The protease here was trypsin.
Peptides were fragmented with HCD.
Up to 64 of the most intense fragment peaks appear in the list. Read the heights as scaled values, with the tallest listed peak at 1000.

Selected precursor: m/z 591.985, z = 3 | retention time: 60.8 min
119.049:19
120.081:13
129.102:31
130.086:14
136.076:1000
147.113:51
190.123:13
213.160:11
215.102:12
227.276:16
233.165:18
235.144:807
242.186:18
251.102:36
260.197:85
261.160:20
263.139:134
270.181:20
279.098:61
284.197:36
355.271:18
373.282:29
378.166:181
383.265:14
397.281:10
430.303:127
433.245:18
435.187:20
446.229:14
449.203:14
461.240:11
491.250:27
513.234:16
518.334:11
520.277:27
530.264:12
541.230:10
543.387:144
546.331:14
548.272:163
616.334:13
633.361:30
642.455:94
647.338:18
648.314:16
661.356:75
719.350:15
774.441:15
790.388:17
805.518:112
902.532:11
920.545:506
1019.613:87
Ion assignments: 648.314 [y5], 719.350 [y6], 790.388 [y7], 261.160 [b2], 233.165 [a2], 120.081 [imm. F]
Suggested sequence: LFLPGVGTAQAAMDQVR [80%]; anything else [20%]
Neutral mass: 1772.933 Da
Probably co-isolated: YVDYVLGILK/2 at m/z 591.84, with 147.113 [y1], 260.197 [y2], 263.139 [b2], 373.282 [y3], 378.166 [b3], 430.303 [y4], 541.230 [b4], 543.387 [y5], 642.455 [y6], 805.518 [y7], 920.545 [y8], 1019.613 [y9]